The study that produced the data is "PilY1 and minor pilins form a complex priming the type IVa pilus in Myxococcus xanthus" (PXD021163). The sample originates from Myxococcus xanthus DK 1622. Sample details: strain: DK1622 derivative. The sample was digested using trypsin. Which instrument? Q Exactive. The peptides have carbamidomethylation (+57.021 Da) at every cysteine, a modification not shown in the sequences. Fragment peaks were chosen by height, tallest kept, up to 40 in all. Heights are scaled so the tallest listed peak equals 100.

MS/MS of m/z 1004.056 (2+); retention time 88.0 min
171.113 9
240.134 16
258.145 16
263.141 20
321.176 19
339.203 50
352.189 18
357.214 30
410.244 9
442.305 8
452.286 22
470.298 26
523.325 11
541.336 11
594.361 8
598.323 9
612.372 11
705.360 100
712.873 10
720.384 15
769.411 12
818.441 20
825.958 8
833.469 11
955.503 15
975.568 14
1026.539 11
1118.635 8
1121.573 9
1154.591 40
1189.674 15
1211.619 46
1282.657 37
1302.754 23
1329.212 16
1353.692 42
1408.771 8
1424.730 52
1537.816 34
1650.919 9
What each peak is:
ion	m/z
b2	171.113
b3-H2O	240.134
b3	258.145
y3	321.176
b4-H2O	339.203
b4	357.214
a5	442.305
b5-H2O	452.286
b5	470.298
y7	705.360
y16(2+)	712.873
y17(2+)	769.411
y8	818.441
y18(2+)	825.958
y9	955.503
y10	1026.539
y12	1154.591
b14	1189.674
y13	1211.619
y14	1282.657
b15	1302.754
y15	1353.692
y16	1424.730
y17	1537.816
ID: GLSVIIAAAGGAAHLPGMVSSK 0.99
Formula: C88H151N25O26S
Cleavages seen: 14 of 21
Species: Myxococcus xanthus
Observed mass: 2006.097 Da
Residues whose order the peaks leave open: G1-L2, G11-A12, P16-V19, S20-K22